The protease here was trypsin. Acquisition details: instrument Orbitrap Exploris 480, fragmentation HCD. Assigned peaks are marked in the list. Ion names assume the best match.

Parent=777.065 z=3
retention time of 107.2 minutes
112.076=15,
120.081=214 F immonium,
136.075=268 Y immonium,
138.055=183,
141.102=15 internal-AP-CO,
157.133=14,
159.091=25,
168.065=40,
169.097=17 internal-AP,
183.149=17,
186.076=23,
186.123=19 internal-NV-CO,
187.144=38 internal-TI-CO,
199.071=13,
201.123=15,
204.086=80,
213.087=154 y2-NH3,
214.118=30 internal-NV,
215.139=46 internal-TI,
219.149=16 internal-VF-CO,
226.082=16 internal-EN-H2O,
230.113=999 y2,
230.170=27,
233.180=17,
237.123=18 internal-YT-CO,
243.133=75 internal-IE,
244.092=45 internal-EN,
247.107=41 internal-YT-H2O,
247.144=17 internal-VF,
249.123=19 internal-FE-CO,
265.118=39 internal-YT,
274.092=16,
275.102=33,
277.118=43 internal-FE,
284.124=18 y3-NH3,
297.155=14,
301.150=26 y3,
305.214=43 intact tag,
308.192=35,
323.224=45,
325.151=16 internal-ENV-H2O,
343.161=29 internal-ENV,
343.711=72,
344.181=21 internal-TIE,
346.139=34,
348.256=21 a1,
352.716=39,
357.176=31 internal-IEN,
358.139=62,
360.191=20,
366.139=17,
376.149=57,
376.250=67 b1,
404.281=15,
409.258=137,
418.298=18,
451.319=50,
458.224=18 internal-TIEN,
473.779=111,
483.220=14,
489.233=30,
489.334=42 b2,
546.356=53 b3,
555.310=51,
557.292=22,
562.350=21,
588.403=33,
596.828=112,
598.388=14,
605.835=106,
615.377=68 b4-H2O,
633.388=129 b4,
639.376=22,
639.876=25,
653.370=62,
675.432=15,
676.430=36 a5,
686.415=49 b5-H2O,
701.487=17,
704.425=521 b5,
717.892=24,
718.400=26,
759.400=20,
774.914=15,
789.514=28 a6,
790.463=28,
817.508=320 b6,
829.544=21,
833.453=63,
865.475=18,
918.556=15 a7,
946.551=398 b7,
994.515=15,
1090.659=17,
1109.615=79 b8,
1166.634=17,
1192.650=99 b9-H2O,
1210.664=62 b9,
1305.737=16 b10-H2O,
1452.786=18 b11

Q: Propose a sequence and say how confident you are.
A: [+304.2071]-ALGSAIEYTIENVFESAPN
Estimated probability: 0.99
Close rivals: -